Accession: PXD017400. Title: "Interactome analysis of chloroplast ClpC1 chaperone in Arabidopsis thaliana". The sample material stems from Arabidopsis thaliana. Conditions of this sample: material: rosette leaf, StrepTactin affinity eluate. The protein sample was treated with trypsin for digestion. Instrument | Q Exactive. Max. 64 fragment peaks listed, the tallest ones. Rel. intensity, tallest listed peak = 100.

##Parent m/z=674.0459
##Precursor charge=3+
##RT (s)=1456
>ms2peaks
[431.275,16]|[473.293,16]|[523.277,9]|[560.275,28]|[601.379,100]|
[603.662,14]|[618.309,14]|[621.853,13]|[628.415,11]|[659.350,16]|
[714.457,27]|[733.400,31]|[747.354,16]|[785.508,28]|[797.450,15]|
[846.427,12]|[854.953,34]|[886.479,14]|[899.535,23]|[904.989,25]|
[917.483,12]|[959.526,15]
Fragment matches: y(4) (431.275); y(6) (601.379); y(7) (714.457); y(8) (785.508); y(9) (899.535); y(15) 2+ (733.400); y(16) 2+ (797.450); y(17) 2+ (854.953); b(12) 2+ (618.309); y(17)-NH3 2+ (846.427)
Peptide matches:
- VLVDKTSGASYNALGLAGRK [probable, 90%]
Matched intensity: 61%; Bonds covered: 8 of 19